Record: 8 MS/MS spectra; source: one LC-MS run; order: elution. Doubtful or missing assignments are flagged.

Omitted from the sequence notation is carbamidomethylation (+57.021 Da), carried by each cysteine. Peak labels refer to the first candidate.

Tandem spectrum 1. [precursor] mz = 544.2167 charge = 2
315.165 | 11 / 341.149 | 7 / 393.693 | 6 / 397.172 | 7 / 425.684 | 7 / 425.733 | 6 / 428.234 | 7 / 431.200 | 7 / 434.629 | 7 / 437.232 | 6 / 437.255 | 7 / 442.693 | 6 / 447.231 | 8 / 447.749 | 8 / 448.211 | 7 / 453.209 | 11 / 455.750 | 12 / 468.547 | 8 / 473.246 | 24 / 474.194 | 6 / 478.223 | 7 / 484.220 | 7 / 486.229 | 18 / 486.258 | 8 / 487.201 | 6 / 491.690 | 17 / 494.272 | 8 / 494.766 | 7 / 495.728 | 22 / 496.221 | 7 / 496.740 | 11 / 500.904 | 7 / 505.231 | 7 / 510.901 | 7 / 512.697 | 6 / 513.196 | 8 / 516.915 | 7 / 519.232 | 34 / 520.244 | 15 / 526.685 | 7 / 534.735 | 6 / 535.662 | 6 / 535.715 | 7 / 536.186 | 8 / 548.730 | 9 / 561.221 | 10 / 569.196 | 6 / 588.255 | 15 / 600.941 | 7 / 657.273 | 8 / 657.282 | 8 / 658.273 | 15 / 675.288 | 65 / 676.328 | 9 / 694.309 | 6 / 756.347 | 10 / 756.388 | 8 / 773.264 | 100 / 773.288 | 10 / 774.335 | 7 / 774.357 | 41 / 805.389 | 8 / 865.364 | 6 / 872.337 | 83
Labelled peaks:
  519.232 y4
  773.264 y6
  872.337 y7
  315.165 b3
  569.196 b5
  588.255 y5-H3PO4
  675.288 y6-H3PO4
  774.357 y7-H3PO4
  491.690 y8-H2O++
Possible sequences: {"SQVSS[Phospho]PCSR": "fairly high"}

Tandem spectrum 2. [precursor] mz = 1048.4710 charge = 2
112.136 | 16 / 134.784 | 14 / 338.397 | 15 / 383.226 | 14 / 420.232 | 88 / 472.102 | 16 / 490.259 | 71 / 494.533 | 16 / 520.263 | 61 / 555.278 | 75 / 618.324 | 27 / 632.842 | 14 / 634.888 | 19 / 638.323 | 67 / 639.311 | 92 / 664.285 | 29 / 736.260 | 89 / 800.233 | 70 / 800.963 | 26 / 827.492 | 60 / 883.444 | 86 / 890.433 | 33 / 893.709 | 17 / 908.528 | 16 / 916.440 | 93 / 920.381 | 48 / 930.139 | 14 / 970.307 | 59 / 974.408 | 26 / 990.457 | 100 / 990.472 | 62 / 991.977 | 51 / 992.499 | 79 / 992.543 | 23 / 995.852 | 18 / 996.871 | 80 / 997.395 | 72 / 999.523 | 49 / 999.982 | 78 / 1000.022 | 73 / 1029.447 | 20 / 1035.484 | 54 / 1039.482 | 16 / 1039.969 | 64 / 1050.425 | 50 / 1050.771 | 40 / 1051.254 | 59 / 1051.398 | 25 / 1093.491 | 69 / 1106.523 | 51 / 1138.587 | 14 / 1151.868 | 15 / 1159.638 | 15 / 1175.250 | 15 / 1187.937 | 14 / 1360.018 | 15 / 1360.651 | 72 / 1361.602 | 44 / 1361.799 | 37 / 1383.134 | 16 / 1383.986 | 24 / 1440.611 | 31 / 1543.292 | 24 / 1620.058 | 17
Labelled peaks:
  490.259 y5
  890.433 y9
  1360.651 y15
  916.440 y20++
  920.381 b9
  638.323 b7-H3PO4
  1039.482 parent-H2O++
  1039.969 parent-NH3++
Possible sequences: {"S[Phospho]PGALETPSAAGSQGNTASQGK": "low", "SPGALET[Phospho]PSAAGSQGNTASQGK": "very low"}

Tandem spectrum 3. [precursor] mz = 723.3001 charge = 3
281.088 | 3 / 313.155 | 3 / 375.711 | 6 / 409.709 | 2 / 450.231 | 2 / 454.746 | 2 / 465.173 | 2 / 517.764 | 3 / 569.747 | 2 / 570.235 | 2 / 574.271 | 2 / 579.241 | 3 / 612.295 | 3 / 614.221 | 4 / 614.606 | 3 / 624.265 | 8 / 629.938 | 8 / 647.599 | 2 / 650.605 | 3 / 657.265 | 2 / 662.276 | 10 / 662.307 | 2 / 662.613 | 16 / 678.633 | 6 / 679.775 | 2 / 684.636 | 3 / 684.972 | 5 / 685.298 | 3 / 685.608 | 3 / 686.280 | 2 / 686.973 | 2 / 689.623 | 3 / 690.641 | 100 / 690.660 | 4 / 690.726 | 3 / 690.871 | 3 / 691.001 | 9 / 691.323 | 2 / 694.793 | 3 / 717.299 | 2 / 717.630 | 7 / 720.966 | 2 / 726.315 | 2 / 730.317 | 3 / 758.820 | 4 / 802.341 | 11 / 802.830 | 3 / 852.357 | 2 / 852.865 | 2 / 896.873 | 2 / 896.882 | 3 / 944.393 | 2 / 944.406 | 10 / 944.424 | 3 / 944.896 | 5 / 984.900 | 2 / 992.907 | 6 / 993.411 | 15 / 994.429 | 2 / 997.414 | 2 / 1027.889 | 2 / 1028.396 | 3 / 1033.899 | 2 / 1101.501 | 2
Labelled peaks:
  852.357 y14++
  944.406 y16++
  629.938 y16+++
  1027.889 y17++
  281.088 b2
  465.173 b4
  944.393 b9
  612.295 b7-H3PO4
  690.641 parent-H3PO4+++
  717.299 parent-H2O+++
  717.630 parent-NH3+++
  852.865 y14++ iso1
  1028.396 y17++ iso1
Possible sequences: {"LS[Phospho]PSTSGPHSHDY[Phospho]LPQER": "fairly high"}

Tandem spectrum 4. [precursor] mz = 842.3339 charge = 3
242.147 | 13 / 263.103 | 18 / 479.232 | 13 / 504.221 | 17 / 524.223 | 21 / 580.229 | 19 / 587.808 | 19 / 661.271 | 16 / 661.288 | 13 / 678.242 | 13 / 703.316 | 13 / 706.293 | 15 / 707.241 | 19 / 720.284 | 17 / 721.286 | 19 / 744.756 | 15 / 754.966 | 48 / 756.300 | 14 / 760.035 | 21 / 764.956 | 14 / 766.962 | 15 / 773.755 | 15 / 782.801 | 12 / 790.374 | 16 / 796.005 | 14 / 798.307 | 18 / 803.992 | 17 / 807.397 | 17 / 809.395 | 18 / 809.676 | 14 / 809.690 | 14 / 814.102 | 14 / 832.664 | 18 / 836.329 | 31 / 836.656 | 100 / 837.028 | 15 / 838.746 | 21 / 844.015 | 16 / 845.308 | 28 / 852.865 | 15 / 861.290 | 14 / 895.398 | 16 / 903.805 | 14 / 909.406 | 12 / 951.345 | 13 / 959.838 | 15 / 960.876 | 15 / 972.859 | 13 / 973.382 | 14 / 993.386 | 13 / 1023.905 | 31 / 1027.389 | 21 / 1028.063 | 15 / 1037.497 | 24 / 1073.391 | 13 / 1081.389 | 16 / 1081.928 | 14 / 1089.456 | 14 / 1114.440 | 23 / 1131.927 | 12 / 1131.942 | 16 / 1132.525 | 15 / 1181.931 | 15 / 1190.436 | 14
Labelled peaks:
  479.232 y4
  807.397 y7
  1037.497 y9
  973.382 y14++
  1023.905 y15++
  1131.942 y17++
  754.966 y17+++
  803.992 y18+++
  263.103 b2
  580.229 b5
  744.756 b10++
  959.838 b14++
  790.374 y7-NH3
  951.345 b14-NH3++
  809.676 parent-H3PO4+++
  836.329 parent-H2O+++
  836.656 parent-NH3+++
Possible sequences: {"DFSETY[Phospho]ERY[Phospho]HTESLQNMSK": "fairly high"}

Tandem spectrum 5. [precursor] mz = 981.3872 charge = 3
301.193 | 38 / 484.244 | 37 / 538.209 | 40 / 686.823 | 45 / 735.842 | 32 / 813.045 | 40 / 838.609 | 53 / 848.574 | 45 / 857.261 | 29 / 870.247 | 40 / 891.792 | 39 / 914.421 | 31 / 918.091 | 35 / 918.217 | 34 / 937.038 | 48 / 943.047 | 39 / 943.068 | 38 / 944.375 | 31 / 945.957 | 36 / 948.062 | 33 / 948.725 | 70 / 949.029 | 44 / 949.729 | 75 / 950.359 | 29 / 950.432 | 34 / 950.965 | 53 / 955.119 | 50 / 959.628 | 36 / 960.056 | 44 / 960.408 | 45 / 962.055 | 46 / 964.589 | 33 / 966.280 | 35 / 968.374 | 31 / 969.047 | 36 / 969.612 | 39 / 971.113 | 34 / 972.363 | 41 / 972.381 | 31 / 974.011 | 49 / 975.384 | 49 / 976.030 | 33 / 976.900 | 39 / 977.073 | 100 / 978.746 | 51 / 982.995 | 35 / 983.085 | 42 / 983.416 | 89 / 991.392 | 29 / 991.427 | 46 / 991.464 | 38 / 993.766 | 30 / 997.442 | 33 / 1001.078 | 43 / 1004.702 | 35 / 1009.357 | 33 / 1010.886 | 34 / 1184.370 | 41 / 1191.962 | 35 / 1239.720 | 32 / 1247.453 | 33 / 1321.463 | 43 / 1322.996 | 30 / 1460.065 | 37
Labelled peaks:
  301.193 y3
  997.442 y9
  991.427 b9
  1321.463 b22++
  948.725 parent-H3PO4+++
  975.384 parent-H2O+++
Possible sequences: {"GRLDSSEMDHSENEDY[Phospho]TMSS[Phospho]PLPGK": "low", "GRLDSSEMDHSENEDY[Phospho]TMS[Phospho]SPLPGK": "very low"}

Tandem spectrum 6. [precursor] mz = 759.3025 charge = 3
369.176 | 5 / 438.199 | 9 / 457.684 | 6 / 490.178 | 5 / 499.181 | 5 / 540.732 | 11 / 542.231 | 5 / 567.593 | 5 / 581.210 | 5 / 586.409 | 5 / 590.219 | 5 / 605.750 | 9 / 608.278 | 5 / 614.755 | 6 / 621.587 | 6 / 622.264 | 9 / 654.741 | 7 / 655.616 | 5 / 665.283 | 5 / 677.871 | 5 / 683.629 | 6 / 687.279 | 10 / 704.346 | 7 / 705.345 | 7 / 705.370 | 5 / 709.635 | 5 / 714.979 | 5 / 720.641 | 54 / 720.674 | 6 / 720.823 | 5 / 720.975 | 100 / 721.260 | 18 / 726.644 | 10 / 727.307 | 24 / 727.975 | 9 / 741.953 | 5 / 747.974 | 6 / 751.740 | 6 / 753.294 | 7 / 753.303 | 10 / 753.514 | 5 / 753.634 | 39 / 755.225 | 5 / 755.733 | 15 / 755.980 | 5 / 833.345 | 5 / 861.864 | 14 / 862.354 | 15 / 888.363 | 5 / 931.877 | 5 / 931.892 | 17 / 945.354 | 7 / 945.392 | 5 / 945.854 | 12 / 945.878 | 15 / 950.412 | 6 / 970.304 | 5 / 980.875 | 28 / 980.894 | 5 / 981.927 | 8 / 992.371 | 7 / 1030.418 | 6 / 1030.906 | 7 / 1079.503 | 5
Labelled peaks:
  704.346 y6
  950.412 y8
  833.345 y14++
  861.864 y15++
  945.354 y16++
  980.875 y17++
  1030.418 y18++
  687.279 y18+++
  499.181 b9++
  721.260 b13++
  931.892 y17-H3PO4++
  369.176 b4-H2O
  490.178 b9-H2O++
  590.219 b11-H2O++
  614.755 b12-H3PO4++
  654.741 b12-H2O++
  992.371 b18-NH3++
  726.644 parent-H3PO4+++
  753.294 parent-H2O+++
  753.634 parent-NH3+++
  945.854 y16++ iso1
Possible sequences: {"ESVAS[Phospho]GDDRAEEDMDEAIEK": "fairly high"}

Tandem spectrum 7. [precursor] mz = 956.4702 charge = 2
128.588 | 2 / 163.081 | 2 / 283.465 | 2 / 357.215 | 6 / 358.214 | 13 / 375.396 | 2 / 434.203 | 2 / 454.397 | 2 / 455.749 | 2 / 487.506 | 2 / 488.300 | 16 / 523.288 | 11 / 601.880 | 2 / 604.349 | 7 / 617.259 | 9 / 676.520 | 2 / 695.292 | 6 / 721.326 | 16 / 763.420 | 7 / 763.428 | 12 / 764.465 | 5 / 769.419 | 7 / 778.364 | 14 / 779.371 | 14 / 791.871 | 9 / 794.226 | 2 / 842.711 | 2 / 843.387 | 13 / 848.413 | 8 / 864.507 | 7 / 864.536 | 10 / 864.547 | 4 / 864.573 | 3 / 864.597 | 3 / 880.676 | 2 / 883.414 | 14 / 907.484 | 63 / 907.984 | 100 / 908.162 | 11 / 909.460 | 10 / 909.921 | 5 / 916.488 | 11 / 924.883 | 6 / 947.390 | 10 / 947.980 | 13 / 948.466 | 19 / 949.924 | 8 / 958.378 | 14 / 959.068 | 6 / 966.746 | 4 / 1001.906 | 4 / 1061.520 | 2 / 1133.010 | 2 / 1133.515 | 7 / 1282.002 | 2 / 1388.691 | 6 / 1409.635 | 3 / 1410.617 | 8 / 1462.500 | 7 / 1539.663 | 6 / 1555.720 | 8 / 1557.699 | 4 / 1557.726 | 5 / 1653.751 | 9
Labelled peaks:
  488.300 y4
  763.420 y7
  1555.720 y14
  778.364 y14++
  357.215 b3
  1539.663 b14
  883.414 b16++
  721.326 y13-NH3++
  523.288 b5-H3PO4
  907.484 parent-H3PO4++
  907.984 parent-H3PO4++ iso1
Possible sequences: {"VKEPS[Phospho]VQEATSTSDILK": "low", "VKEPSVQEAT[Phospho]STSDILK": "very low", "VKEPSVQEATSTS[Phospho]DILK": "very low", "VKEPSVQEATS[Phospho]TSDILK": "very low"}

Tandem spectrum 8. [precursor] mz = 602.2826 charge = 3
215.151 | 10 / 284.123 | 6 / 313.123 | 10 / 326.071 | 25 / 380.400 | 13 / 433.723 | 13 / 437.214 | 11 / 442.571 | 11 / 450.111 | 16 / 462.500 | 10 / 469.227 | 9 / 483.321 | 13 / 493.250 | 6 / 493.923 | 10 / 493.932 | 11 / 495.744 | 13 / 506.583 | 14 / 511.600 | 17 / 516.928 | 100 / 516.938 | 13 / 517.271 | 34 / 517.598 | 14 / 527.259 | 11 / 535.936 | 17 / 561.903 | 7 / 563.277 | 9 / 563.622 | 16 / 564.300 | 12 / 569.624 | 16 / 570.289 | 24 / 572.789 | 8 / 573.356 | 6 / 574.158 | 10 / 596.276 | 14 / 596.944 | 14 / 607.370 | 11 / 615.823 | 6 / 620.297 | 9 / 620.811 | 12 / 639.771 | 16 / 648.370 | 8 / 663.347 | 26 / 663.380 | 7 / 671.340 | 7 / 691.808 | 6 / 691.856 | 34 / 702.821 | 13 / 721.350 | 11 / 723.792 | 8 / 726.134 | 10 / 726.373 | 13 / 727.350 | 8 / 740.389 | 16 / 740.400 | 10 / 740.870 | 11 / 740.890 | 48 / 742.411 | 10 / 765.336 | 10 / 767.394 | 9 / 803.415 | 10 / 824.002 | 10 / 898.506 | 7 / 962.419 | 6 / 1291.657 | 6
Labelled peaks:
  437.214 y7++
  663.347 y11++
  691.856 y12++
  740.389 y13++
  493.923 y13+++
  326.071 b3
  803.415 y15-H3PO4++
  721.350 b8-H3PO4
  569.624 parent-H3PO4+++
  596.276 parent-H2O+++
Possible sequences: {"TGS[Phospho]PGPELLFHEGQQK": "medium", "T[Phospho]GSPGPELLFHEGQQK": "very low"}

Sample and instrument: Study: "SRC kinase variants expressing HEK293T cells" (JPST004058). Source species: Homo sapiens. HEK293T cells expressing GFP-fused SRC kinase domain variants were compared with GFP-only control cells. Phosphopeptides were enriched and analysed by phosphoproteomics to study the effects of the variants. Sample conditions: strain: HEK293T; material: cell lysate; extract: TiO2 phosphopeptide enrichment. Proteins were digested with trypsin.